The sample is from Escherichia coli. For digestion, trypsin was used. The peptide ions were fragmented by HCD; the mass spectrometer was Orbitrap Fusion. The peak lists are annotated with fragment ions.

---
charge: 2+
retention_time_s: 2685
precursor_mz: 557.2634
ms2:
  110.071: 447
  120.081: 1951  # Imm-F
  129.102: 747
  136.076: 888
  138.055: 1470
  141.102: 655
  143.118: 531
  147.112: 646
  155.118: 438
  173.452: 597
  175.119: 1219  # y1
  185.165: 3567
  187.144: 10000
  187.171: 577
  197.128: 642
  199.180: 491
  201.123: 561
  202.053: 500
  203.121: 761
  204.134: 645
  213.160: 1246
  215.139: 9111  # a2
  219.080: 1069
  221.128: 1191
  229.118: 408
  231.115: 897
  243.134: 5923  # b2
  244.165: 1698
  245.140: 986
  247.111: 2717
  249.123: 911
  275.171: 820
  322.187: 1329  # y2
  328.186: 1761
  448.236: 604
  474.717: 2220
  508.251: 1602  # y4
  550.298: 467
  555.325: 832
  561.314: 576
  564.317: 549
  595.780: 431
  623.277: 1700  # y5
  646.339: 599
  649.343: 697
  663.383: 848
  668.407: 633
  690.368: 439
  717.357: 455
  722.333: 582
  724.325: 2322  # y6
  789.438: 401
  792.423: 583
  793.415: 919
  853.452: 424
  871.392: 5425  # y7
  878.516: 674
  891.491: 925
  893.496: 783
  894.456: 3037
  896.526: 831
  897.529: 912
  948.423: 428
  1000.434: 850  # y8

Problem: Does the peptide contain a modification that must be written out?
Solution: No modifications to list.

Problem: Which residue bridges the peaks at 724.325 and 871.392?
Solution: They sit 147.067 apart, and that matches phenylalanine (F) (residue mass 147.068).

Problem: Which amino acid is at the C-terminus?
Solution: Arginine [R].

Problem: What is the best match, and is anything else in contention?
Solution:
* LEFTDGEFR (99%)